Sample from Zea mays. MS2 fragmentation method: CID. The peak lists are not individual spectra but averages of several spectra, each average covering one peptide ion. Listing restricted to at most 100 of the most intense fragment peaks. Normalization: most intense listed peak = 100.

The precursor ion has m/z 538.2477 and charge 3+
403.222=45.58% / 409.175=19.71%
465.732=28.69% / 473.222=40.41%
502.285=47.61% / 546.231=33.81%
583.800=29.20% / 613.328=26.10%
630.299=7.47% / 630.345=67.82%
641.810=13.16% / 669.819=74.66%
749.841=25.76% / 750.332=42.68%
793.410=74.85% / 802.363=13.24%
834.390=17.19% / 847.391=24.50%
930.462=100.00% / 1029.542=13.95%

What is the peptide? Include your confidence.
NC(cam)GDHVHYQVVER, 99%

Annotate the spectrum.
y3 403.22
y4 502.29
y5 630.35
y6 793.41
y7 930.46
y7^2 465.73
y8 1029.54
y9^2 583.80
y11^2 669.82
y12^2 749.84
y5-NH3 613.33
int. GDHV 409.18
y12^2 iso1 750.33

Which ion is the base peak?
mz=930.462; ion=y7; description=the last 7 residues (HYQVVER), charge 1+

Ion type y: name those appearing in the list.
y3, y4, y5, y6, y7, y8, y9, y11 and y12.